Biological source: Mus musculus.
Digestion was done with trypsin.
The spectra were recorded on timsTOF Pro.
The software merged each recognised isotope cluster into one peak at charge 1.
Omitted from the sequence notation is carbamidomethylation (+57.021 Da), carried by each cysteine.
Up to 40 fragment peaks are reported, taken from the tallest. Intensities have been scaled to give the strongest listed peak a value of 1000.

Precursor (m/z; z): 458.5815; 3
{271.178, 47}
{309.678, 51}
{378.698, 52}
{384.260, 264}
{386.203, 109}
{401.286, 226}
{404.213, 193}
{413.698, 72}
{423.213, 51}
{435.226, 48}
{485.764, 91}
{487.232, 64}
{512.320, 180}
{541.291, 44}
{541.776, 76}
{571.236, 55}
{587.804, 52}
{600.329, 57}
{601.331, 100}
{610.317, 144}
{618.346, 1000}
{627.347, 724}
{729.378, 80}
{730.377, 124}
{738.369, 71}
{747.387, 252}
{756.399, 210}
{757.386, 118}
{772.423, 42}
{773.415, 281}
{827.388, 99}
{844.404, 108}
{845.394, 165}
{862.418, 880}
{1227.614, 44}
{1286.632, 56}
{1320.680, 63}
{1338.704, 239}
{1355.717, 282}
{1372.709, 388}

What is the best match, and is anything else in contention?
KAALQDEK[hydroxyisobutyryl]EQK
Match confidence: fairly confident

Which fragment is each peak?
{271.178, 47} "b3"
{309.678, 51} "y4++"
{378.698, 52} "b7++"
{384.260, 264} "b4"
{386.203, 109} "y3-H2O"
{401.286, 226} "?"
{404.213, 193} "y3"
{413.698, 72} "?"
{423.213, 51} "?"
{435.226, 48} "?"
{485.764, 91} "b8++"
{487.232, 64} "y7-NH3++"
{512.320, 180} "b5"
{541.291, 44} "?"
{541.776, 76} "b9-NH3++"
{571.236, 55} "?"
{587.804, 52} "y9++"
{600.329, 57} "y4-H2O"
{601.331, 100} "?"
{610.317, 144} "b6-NH3"
{618.346, 1000} "y4"
{627.347, 724} "b6"
{729.378, 80} "y5-H2O"
{730.377, 124} "?"
{738.369, 71} "b7-H2O"
{747.387, 252} "y5"
{756.399, 210} "b7"
{757.386, 118} "?"
{772.423, 42} "?"
{773.415, 281} "?"
{827.388, 99} "?"
{844.404, 108} "y6-H2O"
{845.394, 165} "y6-NH3"
{862.418, 880} "y6"
{1227.614, 44} "b10"
{1286.632, 56} "?"
{1320.680, 63} "?"
{1338.704, 239} "?"
{1355.717, 282} "?"
{1372.709, 388} "?"

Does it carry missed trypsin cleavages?
1 missed, following K1.

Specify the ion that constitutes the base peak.
The ion at m/z 618.346 is y4, corresponding to the last 4 residues (KEQK), charge 1+.